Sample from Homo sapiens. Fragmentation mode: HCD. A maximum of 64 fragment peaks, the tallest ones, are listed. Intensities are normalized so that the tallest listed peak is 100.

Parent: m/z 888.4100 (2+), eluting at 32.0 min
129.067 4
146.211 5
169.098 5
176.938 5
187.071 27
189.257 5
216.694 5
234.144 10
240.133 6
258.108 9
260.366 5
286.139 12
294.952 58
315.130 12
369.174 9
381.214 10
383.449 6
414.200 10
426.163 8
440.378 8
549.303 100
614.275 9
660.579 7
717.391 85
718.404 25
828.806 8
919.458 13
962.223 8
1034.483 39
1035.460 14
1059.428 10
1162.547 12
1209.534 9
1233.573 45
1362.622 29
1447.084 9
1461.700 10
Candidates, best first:
1. GAGEVEAQDSDPAPAFSK [99%]
Bond coverage: 11 of 17
Protein match: Replication factor C subunit 2 (RFC2, P35250)
Measured neutral mass: 1774.805 Da
Fragment assignments: 129.067 [b2+], 169.098 [PA internal], 187.071 [GE internal], 234.144 [y2+], 240.133 [APA internal], 258.108 [AGE internal], 286.139 [GEV internal], 315.130 [b4+], 381.214 [y3+], 414.200 [b5+], 549.303 [y5+], 614.275 [b7+], 717.391 [y7+], 919.458 [y9+], 1034.483 [y10+], 1059.428 [b11+], 1162.547 [y11+], 1233.573 [y12+], 1362.622 [y13+], 1461.700 [y14+]